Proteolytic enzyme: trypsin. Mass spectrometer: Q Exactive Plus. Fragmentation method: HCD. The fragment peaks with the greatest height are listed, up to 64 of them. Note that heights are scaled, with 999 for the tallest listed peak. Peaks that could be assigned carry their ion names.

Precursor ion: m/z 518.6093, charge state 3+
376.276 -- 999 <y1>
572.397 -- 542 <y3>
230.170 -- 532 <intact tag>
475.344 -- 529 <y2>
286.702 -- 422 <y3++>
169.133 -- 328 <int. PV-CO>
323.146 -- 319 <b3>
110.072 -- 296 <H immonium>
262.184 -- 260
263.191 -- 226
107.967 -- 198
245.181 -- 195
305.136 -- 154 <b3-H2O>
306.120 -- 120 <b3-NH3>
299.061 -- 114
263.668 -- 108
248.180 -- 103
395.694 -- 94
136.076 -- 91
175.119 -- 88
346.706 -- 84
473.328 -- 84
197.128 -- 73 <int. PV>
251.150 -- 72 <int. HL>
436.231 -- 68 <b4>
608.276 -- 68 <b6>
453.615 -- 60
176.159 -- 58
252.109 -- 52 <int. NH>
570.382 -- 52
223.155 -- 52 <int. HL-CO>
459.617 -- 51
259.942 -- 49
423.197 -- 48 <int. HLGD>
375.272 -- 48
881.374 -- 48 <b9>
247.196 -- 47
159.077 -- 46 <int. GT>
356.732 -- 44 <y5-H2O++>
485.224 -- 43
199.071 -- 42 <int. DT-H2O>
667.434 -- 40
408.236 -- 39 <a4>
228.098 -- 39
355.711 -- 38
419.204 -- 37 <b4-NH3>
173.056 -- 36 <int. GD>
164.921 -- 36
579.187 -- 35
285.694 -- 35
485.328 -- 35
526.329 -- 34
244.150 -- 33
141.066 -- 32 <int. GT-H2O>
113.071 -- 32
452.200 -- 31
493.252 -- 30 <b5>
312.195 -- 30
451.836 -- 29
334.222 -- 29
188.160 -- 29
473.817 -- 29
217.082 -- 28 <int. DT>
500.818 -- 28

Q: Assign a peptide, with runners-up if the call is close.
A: ANHLGDTDGTPVK[TMT6plex]
Probability correct: 99%

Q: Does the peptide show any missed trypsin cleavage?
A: Zero missed sites.

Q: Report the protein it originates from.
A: TBC1 domain family member 1 (Tbc1d1, Q60949), residues 730 to 742.